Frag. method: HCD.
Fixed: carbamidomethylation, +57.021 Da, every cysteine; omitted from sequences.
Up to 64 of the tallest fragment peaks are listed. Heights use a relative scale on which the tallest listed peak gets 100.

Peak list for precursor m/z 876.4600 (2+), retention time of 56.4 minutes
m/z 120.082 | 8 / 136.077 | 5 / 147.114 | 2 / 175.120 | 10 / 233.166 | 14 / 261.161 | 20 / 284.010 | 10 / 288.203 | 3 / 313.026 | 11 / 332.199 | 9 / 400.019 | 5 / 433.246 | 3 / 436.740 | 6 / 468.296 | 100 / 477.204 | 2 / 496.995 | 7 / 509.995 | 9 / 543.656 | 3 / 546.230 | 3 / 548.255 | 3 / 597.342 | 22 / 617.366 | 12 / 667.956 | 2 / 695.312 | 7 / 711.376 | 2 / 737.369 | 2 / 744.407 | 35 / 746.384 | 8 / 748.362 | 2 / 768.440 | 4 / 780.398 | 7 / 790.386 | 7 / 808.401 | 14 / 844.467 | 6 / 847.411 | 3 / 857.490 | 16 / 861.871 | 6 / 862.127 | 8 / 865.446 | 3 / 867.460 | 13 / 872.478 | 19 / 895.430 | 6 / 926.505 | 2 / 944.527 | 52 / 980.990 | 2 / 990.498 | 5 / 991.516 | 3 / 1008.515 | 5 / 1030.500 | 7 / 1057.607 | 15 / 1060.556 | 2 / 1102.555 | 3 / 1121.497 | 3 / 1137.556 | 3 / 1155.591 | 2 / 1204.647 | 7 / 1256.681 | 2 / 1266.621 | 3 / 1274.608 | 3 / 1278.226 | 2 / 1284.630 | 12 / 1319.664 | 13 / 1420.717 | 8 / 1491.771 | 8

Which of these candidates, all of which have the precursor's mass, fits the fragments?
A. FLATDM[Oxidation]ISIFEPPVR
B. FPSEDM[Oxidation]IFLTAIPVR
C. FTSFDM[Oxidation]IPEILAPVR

Answer A: FLATDM[Oxidation]ISIFEPPVR. Ion matches (b and y): 21 for A, 1 for B and 1 for C.

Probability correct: 0.99
Peak identities: 120.082 is imm F; 175.120 is y1; 233.166 is a2; 261.161 is b2; 332.199 is b3; 433.246 is b4; 468.296 is y4; 477.204 is TDM[Oxidation]I internal; 597.342 is y5; 695.312 is b6; 737.369 is y13-H2O++; 744.407 is y6; 746.384 is y13++; 780.398 is a7; 790.386 is b7-H2O; 808.401 is b7; 844.467 is precursor-CH4SO++; 857.490 is y7; 867.460 is precursor-H2O++; 895.430 is b8; 926.505 is y8-H2O; 944.527 is y8; 990.498 is b9-H2O; 1008.515 is b9; 1057.607 is y9; 1137.556 is b10-H2O; 1155.591 is b10; 1204.647 is y10; 1266.621 is b11-H2O; 1284.630 is b11; 1319.664 is y11; 1420.717 is y12; 1491.771 is y13